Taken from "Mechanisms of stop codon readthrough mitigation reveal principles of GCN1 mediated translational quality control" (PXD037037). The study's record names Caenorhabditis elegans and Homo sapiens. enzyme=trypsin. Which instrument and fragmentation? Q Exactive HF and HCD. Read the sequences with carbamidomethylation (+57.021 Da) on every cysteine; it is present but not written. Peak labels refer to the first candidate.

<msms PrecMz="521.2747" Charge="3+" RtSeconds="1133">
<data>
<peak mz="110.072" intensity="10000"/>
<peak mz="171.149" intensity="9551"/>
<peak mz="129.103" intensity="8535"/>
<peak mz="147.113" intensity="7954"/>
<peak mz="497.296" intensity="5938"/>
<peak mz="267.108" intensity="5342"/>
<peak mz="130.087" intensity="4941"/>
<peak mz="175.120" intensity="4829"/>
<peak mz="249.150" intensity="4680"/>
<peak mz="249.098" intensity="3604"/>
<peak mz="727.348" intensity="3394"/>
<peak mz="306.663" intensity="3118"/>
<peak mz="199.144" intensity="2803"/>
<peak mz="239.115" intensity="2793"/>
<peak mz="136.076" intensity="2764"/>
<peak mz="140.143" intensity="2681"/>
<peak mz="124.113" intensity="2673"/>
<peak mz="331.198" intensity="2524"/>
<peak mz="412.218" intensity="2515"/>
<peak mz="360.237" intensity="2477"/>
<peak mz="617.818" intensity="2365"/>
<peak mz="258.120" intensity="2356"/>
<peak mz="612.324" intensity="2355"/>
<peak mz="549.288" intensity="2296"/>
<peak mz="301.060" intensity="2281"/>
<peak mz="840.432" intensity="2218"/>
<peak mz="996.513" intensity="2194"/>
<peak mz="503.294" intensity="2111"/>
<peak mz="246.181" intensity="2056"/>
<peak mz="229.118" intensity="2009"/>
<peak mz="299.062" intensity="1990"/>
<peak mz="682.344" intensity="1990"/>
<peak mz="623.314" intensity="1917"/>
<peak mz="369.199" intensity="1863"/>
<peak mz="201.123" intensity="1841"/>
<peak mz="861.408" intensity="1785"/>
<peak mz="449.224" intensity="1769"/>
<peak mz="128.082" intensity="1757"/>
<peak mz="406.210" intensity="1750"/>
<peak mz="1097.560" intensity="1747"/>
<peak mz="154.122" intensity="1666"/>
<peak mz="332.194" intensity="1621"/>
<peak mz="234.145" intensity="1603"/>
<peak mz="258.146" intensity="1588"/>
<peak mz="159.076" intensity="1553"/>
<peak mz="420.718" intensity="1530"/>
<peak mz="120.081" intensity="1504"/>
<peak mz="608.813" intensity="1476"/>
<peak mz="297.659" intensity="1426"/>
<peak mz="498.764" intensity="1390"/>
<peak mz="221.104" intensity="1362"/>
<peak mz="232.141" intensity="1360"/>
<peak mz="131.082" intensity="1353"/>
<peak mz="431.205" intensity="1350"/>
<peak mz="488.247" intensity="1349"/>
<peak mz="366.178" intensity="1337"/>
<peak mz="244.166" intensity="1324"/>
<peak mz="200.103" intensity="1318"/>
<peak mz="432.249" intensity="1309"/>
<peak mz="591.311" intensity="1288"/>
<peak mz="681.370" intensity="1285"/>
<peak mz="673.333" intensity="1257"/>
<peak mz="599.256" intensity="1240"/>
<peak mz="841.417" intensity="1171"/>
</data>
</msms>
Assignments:
| m/z | ion |
|---|---|
| 110.072 | imm. H |
| 129.103 | y1-H2O |
| 130.087 | y1-NH3 |
| 131.082 | internal TG-CO |
| 147.113 | y1 |
| 159.076 | internal TG |
| 171.149 | a2 |
| 199.144 | b2 |
| 201.123 | internal VE-CO |
| 221.104 | internal HT-H2O |
| 229.118 | internal VE |
| 239.115 | internal HT |
| 249.098 | internal EH-H2O |
| 249.150 | y4++ |
| 258.146 | internal TGV |
| 267.108 | internal EH |
| 297.659 | y5-H2O++ |
| 306.663 | y5++ |
| 360.237 | y3 |
| 366.178 | internal VEH |
| 420.718 | y7++ |
| 497.296 | y4 |
| 498.764 | y9++ |
| 549.288 | y10++ |
| 608.813 | y11-H2O++ |
| 612.324 | y5 |
| 617.818 | y11++ |
| 623.314 | b6 |
| 673.333 | y12-H2O++ |
| 682.344 | y12++ |
| 727.348 | y6 |
| 840.432 | y7 |
| 996.513 | y9 |
| 1097.560 | y10 |
Peptide candidates:
1) VVEHTGVIDDHGRK: high, 99%
PTMs: none
Molecular formula: C66H108N22O22
Monoisotopic mass: 1560.8009 Da
Precursor error: +0.9 ppm
Bond coverage: 11 of 13
Protein: Disks large homolog 1 (dlg-1, G5ECY0)
Location: 184-197
Species: Caenorhabditis elegans
Observed mass: 1560.802 Da
Order not fixed by the main ion series: G12-R13